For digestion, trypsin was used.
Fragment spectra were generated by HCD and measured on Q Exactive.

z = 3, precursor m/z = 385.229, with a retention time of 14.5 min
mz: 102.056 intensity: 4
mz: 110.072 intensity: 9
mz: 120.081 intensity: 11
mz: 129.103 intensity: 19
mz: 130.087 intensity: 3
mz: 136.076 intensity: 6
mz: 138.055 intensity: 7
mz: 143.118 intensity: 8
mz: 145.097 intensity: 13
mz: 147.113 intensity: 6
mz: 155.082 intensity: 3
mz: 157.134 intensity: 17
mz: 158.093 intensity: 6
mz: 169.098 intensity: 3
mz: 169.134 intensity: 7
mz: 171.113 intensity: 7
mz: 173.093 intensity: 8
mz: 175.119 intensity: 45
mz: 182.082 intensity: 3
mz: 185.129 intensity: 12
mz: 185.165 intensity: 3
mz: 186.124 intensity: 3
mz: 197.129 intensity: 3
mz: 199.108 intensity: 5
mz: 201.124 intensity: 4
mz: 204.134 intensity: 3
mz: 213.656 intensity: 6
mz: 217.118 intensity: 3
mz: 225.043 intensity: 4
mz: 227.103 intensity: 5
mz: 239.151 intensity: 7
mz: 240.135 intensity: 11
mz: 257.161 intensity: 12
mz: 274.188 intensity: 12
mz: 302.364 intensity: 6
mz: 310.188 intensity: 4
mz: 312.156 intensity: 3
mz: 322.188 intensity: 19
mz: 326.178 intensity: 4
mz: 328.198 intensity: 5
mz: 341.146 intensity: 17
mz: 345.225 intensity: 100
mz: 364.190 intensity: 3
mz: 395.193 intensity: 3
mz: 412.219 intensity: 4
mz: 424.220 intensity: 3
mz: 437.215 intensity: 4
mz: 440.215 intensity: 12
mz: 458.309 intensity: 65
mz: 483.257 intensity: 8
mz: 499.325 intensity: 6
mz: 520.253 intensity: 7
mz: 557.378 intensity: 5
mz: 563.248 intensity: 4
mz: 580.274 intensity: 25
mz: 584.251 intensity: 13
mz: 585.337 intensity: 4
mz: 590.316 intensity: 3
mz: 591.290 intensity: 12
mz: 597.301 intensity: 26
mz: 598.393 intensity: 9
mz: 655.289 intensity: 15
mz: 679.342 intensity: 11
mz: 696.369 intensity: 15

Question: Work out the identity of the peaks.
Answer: 345.225 -> y3, 458.309 -> y4, 175.119 -> y1, 597.301 -> b5, 580.274 -> b5-NH3, 157.134 -> int(IA-CO), 341.146 -> int(PEN), 696.369 -> b6, 257.161 -> b2, 274.188 -> y2, 185.129 -> int(IA), 440.215 -> int(PENV), 679.342 -> b6-NH3, 240.135 -> b2-NH3, 483.257 -> b4, 143.118 -> int(AV-CO), 239.151 -> b2-H2O, 171.113 -> int(AV), 158.093 -> y1-NH3, 328.198 -> y3-NH3, 557.378 -> y5, 199.108 -> int(PE-CO), 227.103 -> int(PE), 102.056 -> imm. E, 169.098 -> b3-NH3 2+

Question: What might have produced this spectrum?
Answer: {"KQPENVIAVR": 0.99}

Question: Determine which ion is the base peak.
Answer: The peak at m/z 345.225 is y3: the last 3 residues (AVR), charge 1+.

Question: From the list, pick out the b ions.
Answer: b2, b4, b5 and b6.